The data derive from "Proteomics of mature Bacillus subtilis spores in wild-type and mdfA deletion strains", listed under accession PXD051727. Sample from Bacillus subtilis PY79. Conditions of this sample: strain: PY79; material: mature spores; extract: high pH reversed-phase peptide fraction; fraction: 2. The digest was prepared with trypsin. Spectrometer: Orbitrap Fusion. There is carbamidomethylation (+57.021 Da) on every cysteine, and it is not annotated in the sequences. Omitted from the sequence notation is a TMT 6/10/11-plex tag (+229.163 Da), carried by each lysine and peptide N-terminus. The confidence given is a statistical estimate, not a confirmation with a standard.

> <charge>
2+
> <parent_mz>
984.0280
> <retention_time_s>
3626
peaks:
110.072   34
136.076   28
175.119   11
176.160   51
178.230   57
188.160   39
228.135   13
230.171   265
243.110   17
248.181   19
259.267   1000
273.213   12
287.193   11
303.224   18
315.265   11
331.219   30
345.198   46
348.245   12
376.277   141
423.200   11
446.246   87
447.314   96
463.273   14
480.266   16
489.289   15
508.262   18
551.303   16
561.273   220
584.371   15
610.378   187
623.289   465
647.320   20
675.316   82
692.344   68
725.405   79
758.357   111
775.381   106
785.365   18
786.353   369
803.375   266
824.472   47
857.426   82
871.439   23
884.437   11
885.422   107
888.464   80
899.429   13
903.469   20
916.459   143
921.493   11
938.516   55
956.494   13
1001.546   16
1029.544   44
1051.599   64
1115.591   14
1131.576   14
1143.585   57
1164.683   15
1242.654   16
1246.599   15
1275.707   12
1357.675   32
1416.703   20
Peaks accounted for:
376.277 → y_1
447.314 → y_2
610.378 → y_3
725.405 → y_4
824.472 → y_5
938.516 → y_6
1051.599 → y_7
1164.683 → y_8
331.219 → b_1
446.246 → b_2
561.273 → b_3
675.316 → b_4
803.375 → b_5
916.459 → b_6
1029.544 → b_7
1143.585 → b_8
1242.654 → b_9
1357.675 → b_10
921.493 → y_6-NH3
1275.707 → y_9-NH3
785.365 → b_5-H2O
786.353 → b_5-NH3
899.429 → b_6-NH3
303.224 → a_1
647.320 → a_4
775.381 → a_5
888.464 → a_6
1001.546 → a_7
1115.591 → a_8
228.135 → internal-LN
243.110 → internal-NQ
136.076 → imm(Y)
230.171 → cleaved tag
Plausible peptides:
  TDDNQILNVDYAK (0.99)
Modified residues: only the fixed ones
Chemical formula: C80[13C]8H141N19[15N]2O29
Theoretical neutral mass: 1966.0413 Da
Mass error: +0.1 ppm
Share of listed intensity explained: 53%
Protein: 3D-(3,5/4)-trihydroxycyclohexane-1,2-dione hydrolase (iolD, P42415)
Protein positions: 544-556
Protein's organism: Bacillus subtilis
Measured neutral mass: 1966.041 Da
Order taken from the database: none